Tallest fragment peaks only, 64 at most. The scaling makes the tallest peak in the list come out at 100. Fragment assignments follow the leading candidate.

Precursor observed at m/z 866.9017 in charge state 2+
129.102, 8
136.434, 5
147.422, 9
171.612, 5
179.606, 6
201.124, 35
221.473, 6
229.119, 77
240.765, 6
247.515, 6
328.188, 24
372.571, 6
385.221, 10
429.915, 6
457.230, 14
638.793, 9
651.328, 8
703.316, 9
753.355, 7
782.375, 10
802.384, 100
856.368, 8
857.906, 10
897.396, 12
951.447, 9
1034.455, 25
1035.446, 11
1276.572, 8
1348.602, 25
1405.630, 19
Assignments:
  385.221 y3
  651.328 y5
  782.375 y6
  897.396 y7
  1034.455 y8
  1276.572 y10
  638.793 y10^2
  1405.630 y11
  703.316 y11^2
  229.119 b2
  328.188 b3
  457.230 b4
  951.447 b8
  1348.602 b11
  129.102 y1-18
  201.124 a2
  857.906 precursor-18^2
Call: DLVELEHDMHEHTK (99%)
Modified residues: none | Formula: C73H113N21O26S | Theoretical neutral mass: 1731.7886 Da | Precursor mass error: +0.1 ppm | Backbone bonds with an ion: 8 of 13 | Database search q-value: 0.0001 | Species: Trichoplusia ni | Observed mass: 1731.789 Da | Residues whose order the peaks leave open: D1-L2, L5-E6, H10-E11, H12-K14

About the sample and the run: The study covers Spodoptera frugiperda and Trichoplusia ni. Proteins were cut into peptides with trypsin. Fragments with a clear isotope pattern were recalculated as singly charged ions.